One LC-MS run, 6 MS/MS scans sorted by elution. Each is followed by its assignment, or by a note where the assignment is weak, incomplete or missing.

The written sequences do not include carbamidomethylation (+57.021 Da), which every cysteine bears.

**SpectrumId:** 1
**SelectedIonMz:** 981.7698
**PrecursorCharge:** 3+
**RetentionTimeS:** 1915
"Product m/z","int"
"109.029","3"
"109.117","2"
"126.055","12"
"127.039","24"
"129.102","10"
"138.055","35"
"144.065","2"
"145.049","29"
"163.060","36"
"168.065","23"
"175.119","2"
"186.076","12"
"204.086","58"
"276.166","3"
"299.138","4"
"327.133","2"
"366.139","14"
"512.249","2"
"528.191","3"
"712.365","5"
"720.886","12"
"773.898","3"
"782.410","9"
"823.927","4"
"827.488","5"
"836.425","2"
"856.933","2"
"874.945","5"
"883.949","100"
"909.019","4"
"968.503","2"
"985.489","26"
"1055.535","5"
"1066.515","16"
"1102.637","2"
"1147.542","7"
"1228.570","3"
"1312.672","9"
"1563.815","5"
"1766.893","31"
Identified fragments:
175.119: y1 +R
276.166: y2 +T
327.133: b2 +YY
512.249: b4 +KG
712.365: b6 +SL
299.138: a2
138.055: HexNAc fragment
144.065: HexNAc fragment
168.065: HexNAc-2H2O
186.076: HexNAc-H2O
204.086: HexNAc
366.139: HexHexNAc
528.191: Hex2HexNAc
782.410: Y0(2+)
883.949: Y1(2+)
985.489: Y2(2+)
1066.515: Y3(2+)
1147.542: Y4(2+)
1228.570: Y5(2+)
1563.815: Y0
1766.893: Y1
Candidate: YYKGSLSYLN[Glycan:HexNAc2Hex6]VTR with an M+1 precursor
Estimated probability: 0.90
Also possible: nothing close

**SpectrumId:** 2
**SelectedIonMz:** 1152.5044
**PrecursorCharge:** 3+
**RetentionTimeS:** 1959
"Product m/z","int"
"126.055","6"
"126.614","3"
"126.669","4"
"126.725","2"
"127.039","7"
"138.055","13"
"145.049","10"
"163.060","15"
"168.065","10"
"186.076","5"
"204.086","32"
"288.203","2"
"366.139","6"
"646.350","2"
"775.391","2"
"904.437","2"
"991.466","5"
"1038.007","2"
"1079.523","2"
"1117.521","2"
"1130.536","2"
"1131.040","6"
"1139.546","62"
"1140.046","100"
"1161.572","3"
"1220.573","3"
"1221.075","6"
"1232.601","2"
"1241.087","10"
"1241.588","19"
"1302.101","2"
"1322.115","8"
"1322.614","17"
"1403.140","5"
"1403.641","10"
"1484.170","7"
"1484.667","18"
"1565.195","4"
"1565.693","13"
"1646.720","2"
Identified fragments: none
Candidate: none found

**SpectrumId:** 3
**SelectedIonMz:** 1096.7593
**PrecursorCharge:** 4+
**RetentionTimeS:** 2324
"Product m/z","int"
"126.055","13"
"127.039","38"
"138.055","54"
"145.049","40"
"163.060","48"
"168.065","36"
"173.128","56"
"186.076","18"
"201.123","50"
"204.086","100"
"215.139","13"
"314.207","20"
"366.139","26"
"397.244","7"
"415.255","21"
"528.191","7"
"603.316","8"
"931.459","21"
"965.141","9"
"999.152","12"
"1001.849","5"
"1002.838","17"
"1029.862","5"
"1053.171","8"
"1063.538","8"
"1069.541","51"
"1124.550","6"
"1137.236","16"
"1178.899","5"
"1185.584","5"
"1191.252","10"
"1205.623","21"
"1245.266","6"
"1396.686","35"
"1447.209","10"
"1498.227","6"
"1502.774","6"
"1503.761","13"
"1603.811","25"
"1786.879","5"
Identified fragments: none
Candidate: no reliable match

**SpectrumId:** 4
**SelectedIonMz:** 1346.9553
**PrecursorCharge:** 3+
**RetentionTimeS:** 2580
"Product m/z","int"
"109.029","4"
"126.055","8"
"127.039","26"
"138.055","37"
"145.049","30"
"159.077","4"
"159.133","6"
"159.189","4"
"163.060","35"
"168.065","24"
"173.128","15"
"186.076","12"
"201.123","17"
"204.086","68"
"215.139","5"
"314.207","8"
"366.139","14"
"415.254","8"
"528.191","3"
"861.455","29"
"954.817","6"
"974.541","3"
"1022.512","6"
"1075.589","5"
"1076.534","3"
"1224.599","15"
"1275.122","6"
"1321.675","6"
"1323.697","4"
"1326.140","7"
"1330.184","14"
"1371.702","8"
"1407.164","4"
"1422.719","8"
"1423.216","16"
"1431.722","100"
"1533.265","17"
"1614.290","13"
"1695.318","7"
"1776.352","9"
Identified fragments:
861.455: y7
974.541: y8 +I
1075.589: y9 +T
1323.697: y11 +TF
201.123: b2 +TV
314.207: b3 +L
415.254: b4 +T
173.128: a2
138.055: HexNAc fragment
168.065: HexNAc-2H2O
186.076: HexNAc-H2O
204.086: HexNAc
366.139: HexHexNAc
528.191: Hex2HexNAc
954.817: Y1(3+)
1022.512: Y2(3+)
1076.534: Y3(3+)
1330.184: Y0(2+)
1431.722: Y1(2+)
1533.265: Y2(2+)
1614.290: Y3(2+)
1695.318: Y4(2+)
1776.352: Y5(2+)
215.139: int(LT)
Candidate: TVLTPATNHMGN[Glycan:HexNAc2Hex6]VTFTIPANREFK with an M+1 precursor
Estimated probability: 0.90
Also possible: nothing close

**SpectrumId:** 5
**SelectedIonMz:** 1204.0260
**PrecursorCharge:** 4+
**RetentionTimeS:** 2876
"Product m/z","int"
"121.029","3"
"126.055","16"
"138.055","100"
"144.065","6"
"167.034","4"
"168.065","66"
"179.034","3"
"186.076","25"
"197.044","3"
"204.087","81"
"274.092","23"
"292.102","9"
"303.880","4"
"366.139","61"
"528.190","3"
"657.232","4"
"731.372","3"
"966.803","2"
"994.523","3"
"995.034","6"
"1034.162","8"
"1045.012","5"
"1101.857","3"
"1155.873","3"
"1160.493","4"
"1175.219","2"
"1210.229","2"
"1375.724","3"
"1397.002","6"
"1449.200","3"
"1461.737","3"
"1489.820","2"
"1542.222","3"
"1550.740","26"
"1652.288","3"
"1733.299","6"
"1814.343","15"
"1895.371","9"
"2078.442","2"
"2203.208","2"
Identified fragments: none
Candidate: unknown

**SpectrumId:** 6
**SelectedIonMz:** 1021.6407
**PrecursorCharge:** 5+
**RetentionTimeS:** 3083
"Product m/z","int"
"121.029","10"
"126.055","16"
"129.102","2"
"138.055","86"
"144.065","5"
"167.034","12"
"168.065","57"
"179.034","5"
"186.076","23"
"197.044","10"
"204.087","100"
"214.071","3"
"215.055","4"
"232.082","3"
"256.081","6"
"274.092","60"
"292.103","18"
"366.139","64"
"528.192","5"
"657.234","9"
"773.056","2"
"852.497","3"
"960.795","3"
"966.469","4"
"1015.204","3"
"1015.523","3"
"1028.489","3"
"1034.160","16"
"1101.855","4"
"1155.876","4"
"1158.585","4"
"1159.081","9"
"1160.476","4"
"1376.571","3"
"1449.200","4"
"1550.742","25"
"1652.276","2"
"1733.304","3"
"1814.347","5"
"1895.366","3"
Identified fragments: none
Candidate: no peptide assigned

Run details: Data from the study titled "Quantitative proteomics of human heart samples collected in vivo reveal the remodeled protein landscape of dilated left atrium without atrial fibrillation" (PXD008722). Sample origin: Homo sapiens. Digestion: trypsin. These are HCD spectra acquired on Q Exactive.